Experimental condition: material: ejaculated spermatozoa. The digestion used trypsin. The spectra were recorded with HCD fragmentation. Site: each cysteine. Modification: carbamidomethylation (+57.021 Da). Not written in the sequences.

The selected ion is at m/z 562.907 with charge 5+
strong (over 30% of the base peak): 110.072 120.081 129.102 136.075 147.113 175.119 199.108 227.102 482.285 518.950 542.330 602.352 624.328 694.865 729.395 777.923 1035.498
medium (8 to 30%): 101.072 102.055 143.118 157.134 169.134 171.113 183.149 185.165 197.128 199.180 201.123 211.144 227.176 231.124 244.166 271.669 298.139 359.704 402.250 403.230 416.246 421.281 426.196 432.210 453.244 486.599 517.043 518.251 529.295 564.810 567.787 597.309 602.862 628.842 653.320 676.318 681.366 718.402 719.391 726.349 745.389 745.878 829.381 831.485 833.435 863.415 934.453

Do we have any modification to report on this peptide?
No, none to report.

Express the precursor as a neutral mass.
The calculation (m/z − 1.00728) × 5 returns 2809.499 Da.

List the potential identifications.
{"KHPGIANLPEAQPPILVTAHEDGHLR": "99%"}

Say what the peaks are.
  101.07 Q immonium
  102.06 E immonium
  110.07 H immonium
  143.12 GI-CO internal
  171.11 GI internal
  175.12 y1
  183.15 LP-CO internal
  199.11 PE-CO internal
  199.18 IL-CO internal
  201.12 VT internal
  211.14 LP internal
  227.10 PE internal
  227.18 IL internal
  298.14 PEA internal
  359.70 b7(2+)
  416.25 b8(2+)
  421.28 PPIL internal
  426.20 PEAQ internal
  432.21 y7(2+)
  453.24 PGIAN internal
  482.29 y4
  486.60 y13(3+)
  518.25 y9(2+)
  518.95 y14(3+)
  529.30 b10(2+)
  564.81 b11(2+)
  567.79 y10(2+)
  597.31 y5
  624.33 y11(2+)
  628.84 b12(2+)
  718.40 b7
  726.35 y6
  729.40 y13(2+)
  777.92 y14(2+)
  831.49 b8
  833.44 y15-NH3(2+)
  863.42 y7
  934.45 y8
  1035.50 y9

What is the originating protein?
WD repeat-containing protein 64 (WDR64, B1ANS9), residues 770 to 795.